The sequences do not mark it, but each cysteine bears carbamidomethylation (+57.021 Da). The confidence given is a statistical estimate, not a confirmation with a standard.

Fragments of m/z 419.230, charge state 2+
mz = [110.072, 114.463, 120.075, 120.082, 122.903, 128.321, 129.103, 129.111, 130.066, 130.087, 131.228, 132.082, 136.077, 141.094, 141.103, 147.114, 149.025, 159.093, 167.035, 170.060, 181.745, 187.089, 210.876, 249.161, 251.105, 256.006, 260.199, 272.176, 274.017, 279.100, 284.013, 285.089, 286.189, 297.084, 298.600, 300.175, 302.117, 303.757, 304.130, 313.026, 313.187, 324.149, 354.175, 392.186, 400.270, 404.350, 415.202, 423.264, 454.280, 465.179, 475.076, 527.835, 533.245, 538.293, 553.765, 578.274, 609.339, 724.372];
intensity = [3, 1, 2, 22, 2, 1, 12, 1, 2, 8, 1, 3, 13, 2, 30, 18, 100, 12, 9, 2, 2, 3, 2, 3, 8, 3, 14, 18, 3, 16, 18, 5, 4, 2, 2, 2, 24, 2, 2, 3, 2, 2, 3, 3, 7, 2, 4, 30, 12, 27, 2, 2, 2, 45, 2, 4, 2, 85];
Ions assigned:
147.114  y1
260.199  y2
423.264  y3
538.293  y4
724.372  y5
300.175  b2
415.202  b3
578.274  b4
129.103  y1-H2O
130.087  y1-NH3
354.175  y5-NH3^2+
272.176  a2
251.105  internal DY-CO
279.100  internal DY
302.117  internal WD
392.186  internal DYL
465.179  internal WDY
136.077  Imm-Y
159.093  Imm-W
First choice: IWDYLK
Confidence in the match: probable
Other contenders: none found
Elemental formula: C42H60N8O10
Calculated monoisotopic mass: 836.4432 Da
Bond coverage: 5 of 5
From protein: Developmentally-regulated GTP-binding protein 1 (DRG1, Q9Y295)
Protein's organism: Homo sapiens

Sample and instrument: The sample was obtained from Homo sapiens. The proteins were cleaved with trypsin. Acquired with HCD fragmentation.